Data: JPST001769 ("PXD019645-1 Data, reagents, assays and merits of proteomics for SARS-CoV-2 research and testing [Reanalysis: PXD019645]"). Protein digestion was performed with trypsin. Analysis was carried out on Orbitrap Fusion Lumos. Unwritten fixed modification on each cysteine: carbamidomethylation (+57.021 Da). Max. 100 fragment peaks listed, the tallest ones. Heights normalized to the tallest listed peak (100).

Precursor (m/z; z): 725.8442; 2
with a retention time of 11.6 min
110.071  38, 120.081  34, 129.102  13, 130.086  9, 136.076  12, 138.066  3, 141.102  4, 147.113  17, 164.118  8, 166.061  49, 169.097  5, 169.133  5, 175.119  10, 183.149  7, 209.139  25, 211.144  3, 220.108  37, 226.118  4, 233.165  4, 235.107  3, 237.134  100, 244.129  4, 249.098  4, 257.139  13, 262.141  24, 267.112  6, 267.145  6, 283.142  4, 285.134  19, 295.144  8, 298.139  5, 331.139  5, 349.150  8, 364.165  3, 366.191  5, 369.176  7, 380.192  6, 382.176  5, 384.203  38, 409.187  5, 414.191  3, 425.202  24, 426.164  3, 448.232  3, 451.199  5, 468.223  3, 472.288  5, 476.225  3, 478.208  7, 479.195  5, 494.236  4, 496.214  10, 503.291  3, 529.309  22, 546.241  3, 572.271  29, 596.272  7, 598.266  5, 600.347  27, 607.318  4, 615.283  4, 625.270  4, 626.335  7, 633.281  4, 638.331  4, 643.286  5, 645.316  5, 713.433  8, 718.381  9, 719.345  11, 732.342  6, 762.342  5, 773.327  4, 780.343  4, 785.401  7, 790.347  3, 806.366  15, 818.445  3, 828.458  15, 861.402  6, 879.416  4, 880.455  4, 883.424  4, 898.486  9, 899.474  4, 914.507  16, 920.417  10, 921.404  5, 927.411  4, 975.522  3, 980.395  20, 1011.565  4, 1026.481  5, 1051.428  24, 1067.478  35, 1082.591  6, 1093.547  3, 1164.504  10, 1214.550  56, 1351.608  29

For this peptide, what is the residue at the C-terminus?
Lysine (K)

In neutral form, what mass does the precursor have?
The m/z less the proton mass (1.00728), all multiplied by 2, is 1449.674 Da.

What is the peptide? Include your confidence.
1. VHFFNSFFYDK: firm, 99%

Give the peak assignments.
y1+ = 147.113, y2+ = 262.141, y3+ = 425.202, y4+ = 572.271, y5+ = 719.345, y6+ = 806.366, y7+ = 920.417, y8+ = 1067.478, y9+ = 1214.550, y10+ = 1351.608, b2+ = 237.134, b3+ = 384.203, b5+ = 645.316, b6+ = 732.342, b7+ = 879.416, b8+ = 1026.481, y1-H2O+ = 129.102, y1-NH3+ = 130.086, y2-H2O+ = 244.129, b3-H2O+ = 366.191, b7-H2O+ = 861.402, a2+ = 209.139, internal-SF = 235.107, internal-HF-CO = 257.139, internal-HF = 285.134, internal-FF = 295.144, internal-FNS-H2O = 331.139, internal-FNS = 349.150, internal-SFF-H2O = 364.165, internal-SFF = 382.176, internal-FFN = 409.187, internal-FYD = 426.164, imm(H) = 110.071, imm(F) = 120.081, imm(Y) = 136.076